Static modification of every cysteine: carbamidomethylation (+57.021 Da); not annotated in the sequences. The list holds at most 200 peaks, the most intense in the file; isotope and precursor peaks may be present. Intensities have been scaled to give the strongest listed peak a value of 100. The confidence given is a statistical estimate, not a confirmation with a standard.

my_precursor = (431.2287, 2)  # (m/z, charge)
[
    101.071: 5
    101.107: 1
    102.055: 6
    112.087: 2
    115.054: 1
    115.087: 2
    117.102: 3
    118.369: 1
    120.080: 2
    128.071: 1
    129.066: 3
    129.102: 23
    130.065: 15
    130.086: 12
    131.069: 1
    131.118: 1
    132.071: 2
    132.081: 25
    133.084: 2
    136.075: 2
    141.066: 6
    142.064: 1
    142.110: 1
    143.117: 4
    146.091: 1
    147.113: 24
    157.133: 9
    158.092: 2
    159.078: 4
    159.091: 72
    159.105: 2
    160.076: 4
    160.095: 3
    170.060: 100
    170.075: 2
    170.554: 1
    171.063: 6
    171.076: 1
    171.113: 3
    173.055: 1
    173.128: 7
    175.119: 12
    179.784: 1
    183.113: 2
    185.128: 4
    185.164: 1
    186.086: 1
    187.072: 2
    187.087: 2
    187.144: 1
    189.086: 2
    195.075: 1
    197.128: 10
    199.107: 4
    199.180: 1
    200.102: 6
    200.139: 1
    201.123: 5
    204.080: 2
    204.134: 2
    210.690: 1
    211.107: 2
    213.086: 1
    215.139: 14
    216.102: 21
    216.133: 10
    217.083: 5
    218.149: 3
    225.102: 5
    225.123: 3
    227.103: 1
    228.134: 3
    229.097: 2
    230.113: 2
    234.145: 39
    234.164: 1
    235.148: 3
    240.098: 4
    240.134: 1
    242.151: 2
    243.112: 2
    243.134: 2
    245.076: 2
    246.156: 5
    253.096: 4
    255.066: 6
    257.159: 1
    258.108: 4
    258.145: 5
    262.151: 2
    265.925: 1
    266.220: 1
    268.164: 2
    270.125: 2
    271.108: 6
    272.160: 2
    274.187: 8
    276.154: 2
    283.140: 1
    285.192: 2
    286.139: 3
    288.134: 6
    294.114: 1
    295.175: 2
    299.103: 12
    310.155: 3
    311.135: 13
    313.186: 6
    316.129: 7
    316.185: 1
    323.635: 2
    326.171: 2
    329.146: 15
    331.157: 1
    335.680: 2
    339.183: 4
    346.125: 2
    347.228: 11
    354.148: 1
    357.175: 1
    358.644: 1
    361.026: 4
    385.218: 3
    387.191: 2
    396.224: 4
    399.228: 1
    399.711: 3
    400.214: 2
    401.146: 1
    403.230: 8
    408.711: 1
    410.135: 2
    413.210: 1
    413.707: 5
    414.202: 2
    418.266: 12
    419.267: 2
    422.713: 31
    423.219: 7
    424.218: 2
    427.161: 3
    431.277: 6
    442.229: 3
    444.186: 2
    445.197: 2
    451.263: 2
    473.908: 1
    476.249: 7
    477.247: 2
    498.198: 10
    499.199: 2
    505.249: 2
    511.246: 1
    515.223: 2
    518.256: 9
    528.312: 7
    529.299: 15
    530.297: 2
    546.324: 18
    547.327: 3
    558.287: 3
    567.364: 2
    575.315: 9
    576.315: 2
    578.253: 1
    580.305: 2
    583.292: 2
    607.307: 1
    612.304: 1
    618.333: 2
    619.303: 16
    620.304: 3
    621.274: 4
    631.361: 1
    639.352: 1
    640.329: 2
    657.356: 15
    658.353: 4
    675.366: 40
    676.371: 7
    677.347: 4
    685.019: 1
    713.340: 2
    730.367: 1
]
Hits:
1. WEQAISK	0.99
PTMs: none; Molecular formula: C39H60N10O12; Calculated mass: 860.4392 Da; Precursor mass error: +4.2 ppm; Bonds covered: 6 of 6; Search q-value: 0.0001; Precursor neutral mass: 860.443 Da; Residues whose order the peaks leave open: none
Ions assigned: 101.071: Imm-Q, 101.107: Imm-K, 102.055: Imm-E, 129.102: y1-H2O, 130.086: y1-NH3, 147.113: y1, 159.091: Imm-W, 160.095: Imm-W isotope, 201.123: y4-NH3++, 216.133: y2-H2O, 234.145: y2, 235.148: y2 isotope, 272.160: int. AIS, 288.134: a2, 311.135: int. EQA-H2O, 313.186: int. QAI, 316.129: b2, 329.146: int. EQA, 347.228: y3, 418.266: y4, 419.267: y4 isotope, 422.713: p-NH3++, 423.219: p-NH3++ isotope, 427.161: b3-NH3, 442.229: int. EQAI, 444.186: b3, 498.198: b4-NH3, 499.199: b4-NH3 isotope, 515.223: b4, 528.312: y5-H2O, 529.299: y5-NH3, 546.324: y5, 547.327: y5 isotope, 657.356: y6-H2O, 675.366: y6, 676.371: y6 isotope

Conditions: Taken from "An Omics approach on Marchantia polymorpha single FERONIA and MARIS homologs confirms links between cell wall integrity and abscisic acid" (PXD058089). The specimen is from Marchantia polymorpha. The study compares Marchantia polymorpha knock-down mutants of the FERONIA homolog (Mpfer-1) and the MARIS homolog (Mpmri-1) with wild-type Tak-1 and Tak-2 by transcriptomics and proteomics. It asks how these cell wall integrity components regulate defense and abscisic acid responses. Sample conditions: run type: fraction series; material: thallus with rhizoids; pooled conditions: Tak-1, Tak-2, Mpfer-1, Mpmri-1; extract: strong cation exchange fractionation; fraction: SCX fraction 5. Proteins were digested with trypsin. Recorded with HCD fragmentation (instrument: Q Exactive Plus).